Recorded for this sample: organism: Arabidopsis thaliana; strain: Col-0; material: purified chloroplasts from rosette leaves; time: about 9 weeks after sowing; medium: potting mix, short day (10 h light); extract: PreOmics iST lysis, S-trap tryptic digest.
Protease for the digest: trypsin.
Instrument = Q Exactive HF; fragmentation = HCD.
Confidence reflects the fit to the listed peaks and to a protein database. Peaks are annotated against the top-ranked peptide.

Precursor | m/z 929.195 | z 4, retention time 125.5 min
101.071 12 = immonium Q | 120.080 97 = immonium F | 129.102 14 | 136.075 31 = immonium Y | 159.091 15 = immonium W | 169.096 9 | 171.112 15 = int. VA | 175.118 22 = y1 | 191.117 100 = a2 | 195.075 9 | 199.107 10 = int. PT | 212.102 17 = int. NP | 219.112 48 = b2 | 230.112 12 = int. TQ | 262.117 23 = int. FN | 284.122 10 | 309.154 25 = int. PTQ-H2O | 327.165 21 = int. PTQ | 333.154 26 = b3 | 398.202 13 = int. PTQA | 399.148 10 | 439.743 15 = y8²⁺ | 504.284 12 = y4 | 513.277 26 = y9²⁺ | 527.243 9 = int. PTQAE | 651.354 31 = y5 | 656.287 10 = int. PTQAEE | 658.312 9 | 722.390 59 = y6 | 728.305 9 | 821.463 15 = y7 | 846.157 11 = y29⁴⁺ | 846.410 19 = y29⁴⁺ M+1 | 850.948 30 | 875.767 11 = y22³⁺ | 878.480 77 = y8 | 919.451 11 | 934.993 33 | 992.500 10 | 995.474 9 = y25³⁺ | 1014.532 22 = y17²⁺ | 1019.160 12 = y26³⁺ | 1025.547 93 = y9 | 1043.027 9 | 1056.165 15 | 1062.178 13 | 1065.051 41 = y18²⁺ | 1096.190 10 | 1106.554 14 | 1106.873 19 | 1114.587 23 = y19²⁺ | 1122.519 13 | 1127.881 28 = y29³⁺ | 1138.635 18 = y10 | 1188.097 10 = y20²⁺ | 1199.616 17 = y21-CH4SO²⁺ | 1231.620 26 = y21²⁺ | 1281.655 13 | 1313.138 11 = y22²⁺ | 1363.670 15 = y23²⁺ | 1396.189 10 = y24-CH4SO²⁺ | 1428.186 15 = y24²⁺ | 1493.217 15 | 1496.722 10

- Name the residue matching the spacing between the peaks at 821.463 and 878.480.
  Gap of 57.017 observed, consistent with residue mass 57.021 for glycine (G).

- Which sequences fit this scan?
  #1 AFNPTQAEETYSM[+15.9949]VTANRFWSQIFGVAFSNKR - 0.90